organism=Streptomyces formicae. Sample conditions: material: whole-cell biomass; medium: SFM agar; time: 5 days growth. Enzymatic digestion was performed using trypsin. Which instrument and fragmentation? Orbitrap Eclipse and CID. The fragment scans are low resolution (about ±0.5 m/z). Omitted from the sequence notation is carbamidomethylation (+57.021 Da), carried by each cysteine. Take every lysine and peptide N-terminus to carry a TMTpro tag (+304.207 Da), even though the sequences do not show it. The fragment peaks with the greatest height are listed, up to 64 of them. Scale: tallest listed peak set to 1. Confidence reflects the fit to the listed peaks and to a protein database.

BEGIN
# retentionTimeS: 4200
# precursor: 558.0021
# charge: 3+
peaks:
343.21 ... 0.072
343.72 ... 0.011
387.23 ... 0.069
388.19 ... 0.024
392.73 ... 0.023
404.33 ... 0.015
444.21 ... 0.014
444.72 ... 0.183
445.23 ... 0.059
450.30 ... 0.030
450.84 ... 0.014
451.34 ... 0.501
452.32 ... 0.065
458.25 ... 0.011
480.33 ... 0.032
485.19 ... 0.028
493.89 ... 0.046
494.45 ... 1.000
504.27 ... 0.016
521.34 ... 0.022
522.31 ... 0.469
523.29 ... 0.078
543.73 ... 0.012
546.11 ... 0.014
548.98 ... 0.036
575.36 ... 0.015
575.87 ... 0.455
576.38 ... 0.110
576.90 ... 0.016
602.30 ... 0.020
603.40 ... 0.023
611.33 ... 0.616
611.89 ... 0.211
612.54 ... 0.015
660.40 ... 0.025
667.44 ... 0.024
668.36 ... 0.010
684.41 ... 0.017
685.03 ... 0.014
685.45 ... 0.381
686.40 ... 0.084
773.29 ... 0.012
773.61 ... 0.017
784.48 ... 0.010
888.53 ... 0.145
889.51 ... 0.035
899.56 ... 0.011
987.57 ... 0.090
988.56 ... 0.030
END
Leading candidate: VAGAGLDVYAK
How sure: 0.99
Next best: -
Mods: only the fixed ones
Formula: C64[13C]14H128N14[15N]4O21
Theoretical neutral mass: 1670.9853 Da
Mass error: -0.5 ppm
Residues whose order the peaks leave open: V1-A4
Fragment matches:
b8++	494.45
b10++	611.33
y1+	451.34
y2+	522.31
b9++	575.87
y3+	685.45
b7++	444.72
b7+	888.53
b8+	987.57
y3+ iso1	686.40
y2+ iso1	523.29
y3++	343.21
b6++	387.23
y1+ iso1	452.32
b7+ iso1	889.51
b8+ iso1	988.56
y5++	450.30
b5+	660.40
y3-H2O+	667.44
y4++	392.73
b4+	603.40
y5+	899.56
y3-H2O+ iso1	668.36